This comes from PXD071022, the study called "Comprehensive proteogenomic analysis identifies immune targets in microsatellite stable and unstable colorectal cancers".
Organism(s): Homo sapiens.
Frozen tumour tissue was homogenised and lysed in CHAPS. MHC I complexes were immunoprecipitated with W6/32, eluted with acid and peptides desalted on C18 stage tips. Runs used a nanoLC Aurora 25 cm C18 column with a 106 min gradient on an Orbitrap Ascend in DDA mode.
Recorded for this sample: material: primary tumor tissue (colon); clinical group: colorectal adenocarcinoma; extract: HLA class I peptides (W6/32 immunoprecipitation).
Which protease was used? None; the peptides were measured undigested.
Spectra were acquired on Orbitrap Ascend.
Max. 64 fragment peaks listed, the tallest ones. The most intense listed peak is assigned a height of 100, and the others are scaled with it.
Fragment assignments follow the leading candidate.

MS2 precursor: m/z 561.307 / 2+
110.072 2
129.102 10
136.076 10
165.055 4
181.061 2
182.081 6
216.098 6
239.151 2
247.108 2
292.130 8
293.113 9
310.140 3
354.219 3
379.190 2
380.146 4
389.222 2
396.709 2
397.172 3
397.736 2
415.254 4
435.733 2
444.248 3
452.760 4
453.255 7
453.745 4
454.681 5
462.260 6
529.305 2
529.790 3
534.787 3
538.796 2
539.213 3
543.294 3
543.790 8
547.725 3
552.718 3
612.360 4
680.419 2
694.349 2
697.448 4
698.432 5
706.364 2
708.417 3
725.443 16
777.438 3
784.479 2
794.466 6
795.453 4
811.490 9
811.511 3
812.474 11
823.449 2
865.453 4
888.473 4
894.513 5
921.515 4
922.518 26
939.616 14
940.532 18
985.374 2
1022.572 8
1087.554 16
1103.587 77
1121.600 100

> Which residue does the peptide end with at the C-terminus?
Tyrosine, written Y.

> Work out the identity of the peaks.
182.081 y(1), 310.140 y(2), 397.172 y(3), 865.453 y(7), 612.360 b(5), 725.443 b(6), 812.474 b(7), 940.532 b(8), 292.130 y(2)-H2O, 293.113 y(2)-NH3, 380.146 y(3)-NH3, 239.151 b(2)-H2O, 708.417 b(6)-NH3, 354.219 b(6)-H2O(2+), 794.466 b(7)-H2O, 795.453 b(7)-NH3, 397.736 b(7)-H2O(2+), 922.518 b(8)-H2O, 462.260 b(8)-NH3(2+), 697.448 a(6), 784.479 a(7), 1121.600 parent, 136.076 immonium Y

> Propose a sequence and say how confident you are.
- QKRAQLSQY (99%)

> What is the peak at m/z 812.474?
You are looking at b(7) at m/z 812.474, which corresponds to the first 7 residues (QKRAQLS), charge 1+.

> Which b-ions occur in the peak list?
b5, b6, b7 and b8.

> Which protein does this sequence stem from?
WW domain-binding protein 11 (WBP11, Q9Y2W2), residues 116 to 124.

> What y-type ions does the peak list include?
y1, y2, y3 and y7.